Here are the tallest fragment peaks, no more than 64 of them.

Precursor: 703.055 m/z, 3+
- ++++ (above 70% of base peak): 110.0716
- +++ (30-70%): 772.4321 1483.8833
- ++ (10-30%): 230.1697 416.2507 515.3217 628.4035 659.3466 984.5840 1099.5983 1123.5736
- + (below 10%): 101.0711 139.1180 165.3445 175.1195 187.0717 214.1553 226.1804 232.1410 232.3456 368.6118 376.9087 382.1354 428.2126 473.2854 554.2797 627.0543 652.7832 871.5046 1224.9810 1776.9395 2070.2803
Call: [TMT6plex]-WVLNHEDLVLGEQIGR
Confidence in the match: 0.99
Not ruled out: nothing close
Calculated mass: 2106.1425 Da; Explained intensity: 78%; Cleavages seen: 11 of 15; Source protein: Tyrosine-protein kinase Fes/Fps (FES, P07332); Order not shown by the fragments: N4-E6, G11-E12, Q13-I14
Interpreted peaks: 101.0711 imm Q, 110.0716 imm H, 175.1195 y1, 187.0717 int. GE, 230.1697 whole tag, 232.1410 y2, 382.1354 int. HED, 416.2507 b1, 428.2126 int. LGEQ, 473.2854 y4, 515.3217 b2, 628.4035 b3, 659.3466 y6, 772.4321 y7, 871.5046 y8, 984.5840 y9, 1099.5983 y10, 1123.5736 b7

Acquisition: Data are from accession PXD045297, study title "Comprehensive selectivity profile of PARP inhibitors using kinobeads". Source organism: Homo sapiens. The sample: material: lysate mix of HEK293, K-562, HepG2 cells and placenta; method: kinobeads pull-down, TMT labelled. The protein sample was treated with trypsin for digestion.